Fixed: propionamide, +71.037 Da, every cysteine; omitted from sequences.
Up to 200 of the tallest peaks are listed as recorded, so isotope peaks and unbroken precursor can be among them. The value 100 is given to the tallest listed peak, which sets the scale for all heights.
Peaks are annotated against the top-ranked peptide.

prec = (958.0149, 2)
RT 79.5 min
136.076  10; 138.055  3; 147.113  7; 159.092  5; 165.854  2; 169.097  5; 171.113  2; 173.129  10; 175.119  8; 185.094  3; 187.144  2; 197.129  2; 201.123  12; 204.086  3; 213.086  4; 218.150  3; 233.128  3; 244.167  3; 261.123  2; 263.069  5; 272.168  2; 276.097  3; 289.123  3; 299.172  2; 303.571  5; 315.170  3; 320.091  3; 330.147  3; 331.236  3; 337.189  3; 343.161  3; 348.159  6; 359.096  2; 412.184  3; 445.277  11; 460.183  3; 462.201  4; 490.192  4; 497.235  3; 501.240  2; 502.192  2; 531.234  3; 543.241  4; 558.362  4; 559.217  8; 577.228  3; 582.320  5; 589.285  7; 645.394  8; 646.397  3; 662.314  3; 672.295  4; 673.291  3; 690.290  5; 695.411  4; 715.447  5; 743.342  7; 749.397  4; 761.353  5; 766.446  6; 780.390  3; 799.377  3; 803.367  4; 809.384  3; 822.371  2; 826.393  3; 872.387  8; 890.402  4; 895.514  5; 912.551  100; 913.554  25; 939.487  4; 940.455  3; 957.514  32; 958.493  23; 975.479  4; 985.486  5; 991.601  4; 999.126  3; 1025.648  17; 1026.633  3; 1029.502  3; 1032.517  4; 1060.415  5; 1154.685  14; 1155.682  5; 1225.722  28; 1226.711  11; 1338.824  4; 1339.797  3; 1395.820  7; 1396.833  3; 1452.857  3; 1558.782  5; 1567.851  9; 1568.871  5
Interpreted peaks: y1 (147.113); y2 (218.150); y3 (331.236); y4 (445.277); y5 (558.362); y6 (645.394); y9 (912.551); y10 (1025.648); y11 (1154.685); y12 (1225.722); y14 (1395.820); y15 (1452.857); y16 (1567.851); b2 (201.123); b3 (348.159); b6 (577.228); b8 (761.353); b9 (890.402); y9-17 (895.514); b3-18 (330.147); b5-18 (502.192); b6-18 (559.217); b7-18 (672.295); b8-18 (743.342); b9-64 (826.393); b9-18 (872.387); a2 (173.129); internal GL (171.113); internal M(ox)N(deam) (263.069); internal NLA (299.172); internal M(ox)N(deam)G (320.091); internal N(deam)GGL (343.161); y6 iso1 (646.397); y9 iso1 (913.554); y11 iso1 (1155.682); y14 iso1 (1396.833)
Candidate sequences:
1) SIM(ox)N(deam)GGLAEIPGLSINLAK: very likely
Formula: C83H143N21O28S
Theoretical neutral mass: 1914.0132 Da
Precursor error: +1.1 ppm
Matched intensity: 55%
Order not fixed by the main ion series: S1-I2, P11-L13

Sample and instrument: organism=Bos taurus. The sample: strain: German Holstein; material: kidney cortex and medulla; medium: total mixed ration, 15% crude protein. Digest: trypsin. Run on Q Exactive HF.